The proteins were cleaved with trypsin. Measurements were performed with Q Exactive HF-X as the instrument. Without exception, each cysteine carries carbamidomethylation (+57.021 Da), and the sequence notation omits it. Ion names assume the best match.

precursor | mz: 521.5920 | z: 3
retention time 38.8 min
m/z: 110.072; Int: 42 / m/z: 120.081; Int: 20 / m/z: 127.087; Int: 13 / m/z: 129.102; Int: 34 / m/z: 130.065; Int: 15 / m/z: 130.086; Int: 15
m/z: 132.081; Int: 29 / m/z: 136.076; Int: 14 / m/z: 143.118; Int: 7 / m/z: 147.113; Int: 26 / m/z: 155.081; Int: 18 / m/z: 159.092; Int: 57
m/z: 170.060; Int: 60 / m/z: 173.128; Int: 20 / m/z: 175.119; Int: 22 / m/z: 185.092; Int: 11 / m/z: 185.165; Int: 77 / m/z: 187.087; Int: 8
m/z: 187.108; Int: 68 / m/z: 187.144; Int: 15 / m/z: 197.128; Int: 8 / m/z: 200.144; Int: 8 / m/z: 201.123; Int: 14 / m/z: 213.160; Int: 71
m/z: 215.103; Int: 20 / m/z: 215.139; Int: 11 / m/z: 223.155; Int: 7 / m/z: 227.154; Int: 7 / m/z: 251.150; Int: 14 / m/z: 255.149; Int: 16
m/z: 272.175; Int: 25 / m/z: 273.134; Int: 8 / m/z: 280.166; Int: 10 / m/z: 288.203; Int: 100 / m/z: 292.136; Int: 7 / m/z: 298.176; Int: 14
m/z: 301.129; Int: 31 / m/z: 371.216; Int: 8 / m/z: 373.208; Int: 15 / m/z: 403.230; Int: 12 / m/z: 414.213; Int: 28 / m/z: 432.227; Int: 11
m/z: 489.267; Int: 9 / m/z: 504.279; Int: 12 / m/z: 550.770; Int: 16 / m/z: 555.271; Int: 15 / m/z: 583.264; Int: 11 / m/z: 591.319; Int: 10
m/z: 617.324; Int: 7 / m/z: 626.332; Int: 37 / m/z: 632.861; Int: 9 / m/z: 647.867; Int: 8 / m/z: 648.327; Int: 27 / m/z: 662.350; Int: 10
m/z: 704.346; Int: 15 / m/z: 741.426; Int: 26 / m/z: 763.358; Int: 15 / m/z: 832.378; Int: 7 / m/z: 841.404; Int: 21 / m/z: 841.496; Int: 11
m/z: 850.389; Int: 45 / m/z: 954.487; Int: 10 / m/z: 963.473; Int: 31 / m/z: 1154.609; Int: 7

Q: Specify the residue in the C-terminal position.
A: R = arginine.

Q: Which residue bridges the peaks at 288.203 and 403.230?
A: That is a gap of 115.027, so it matches aspartate (D) (residue mass 115.027).

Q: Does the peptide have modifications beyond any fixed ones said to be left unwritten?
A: Modifications to report: none.

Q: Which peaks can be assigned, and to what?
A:
175.119 y1 +R
288.203 y2 +L
403.230 y3 +D
504.279 y4 +T
648.327 y6 +GS
763.358 y7 +D
850.389 y8 +S
963.473 y9 +L
550.770 y10²⁺ +H
832.378 y8-H2O
272.175 a2
414.213 internal IYH
110.072 immonium H
136.076 immonium Y
159.092 immonium W

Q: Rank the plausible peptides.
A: WIYHLSDGSTDLR
Probability: 99%

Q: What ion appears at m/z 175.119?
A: m/z 175.119 is y1: the last residue (R), charge 1+.

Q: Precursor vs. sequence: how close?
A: Computed m/z 521.5914, giving +1.1 ppm error.

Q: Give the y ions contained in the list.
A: y1, y2, y3, y4, y6, y7, y8, y9 and y10.

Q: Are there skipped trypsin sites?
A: Zero.